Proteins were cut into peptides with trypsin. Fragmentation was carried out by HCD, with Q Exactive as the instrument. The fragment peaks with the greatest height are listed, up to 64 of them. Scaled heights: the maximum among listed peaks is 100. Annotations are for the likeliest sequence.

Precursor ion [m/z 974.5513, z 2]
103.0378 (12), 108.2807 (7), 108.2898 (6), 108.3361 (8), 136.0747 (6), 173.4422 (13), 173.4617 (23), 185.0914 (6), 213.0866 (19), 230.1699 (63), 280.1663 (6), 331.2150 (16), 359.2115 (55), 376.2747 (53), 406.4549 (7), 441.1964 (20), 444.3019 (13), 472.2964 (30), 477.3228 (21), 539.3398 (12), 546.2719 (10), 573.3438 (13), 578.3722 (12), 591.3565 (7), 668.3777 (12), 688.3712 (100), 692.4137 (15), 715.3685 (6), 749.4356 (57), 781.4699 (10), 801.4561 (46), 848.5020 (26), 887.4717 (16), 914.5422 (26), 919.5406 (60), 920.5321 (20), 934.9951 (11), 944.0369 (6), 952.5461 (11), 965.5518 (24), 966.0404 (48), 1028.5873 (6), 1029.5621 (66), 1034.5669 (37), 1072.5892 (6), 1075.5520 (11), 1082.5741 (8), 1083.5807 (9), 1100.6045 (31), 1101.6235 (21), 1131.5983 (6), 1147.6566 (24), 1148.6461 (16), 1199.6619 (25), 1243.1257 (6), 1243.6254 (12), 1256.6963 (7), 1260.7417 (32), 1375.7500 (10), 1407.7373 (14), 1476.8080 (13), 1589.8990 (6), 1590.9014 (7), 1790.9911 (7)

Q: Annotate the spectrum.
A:
688.3712,b4
1029.5621,b7
230.1699,whole tag
919.5406,y7
749.4356,y5
359.2115,b1
376.2747,y1
966.0404,p-NH3++
801.4561,b5
1034.5669,y8
1260.7417,y10
1100.6045,b8
472.2964,b2
914.5422,b6
848.5020,y6
1199.6619,b9
1147.6566,y9
965.5518,p-H2O++
477.3228,y2
331.2150,a1
692.4137,y4
573.3438,b3
444.3019,a2
1476.8080,y12
578.3722,y3
1375.7500,y11
1256.6963,b10
1590.9014,y13 iso1
1589.8990,y13

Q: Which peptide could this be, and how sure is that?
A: {"[TMT6plex]-EITDLLDAVGNTTK[TMT6plex]": "99%"}

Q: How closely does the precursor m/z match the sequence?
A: Against the calculated m/z of 974.5538, the error is -2.5 ppm.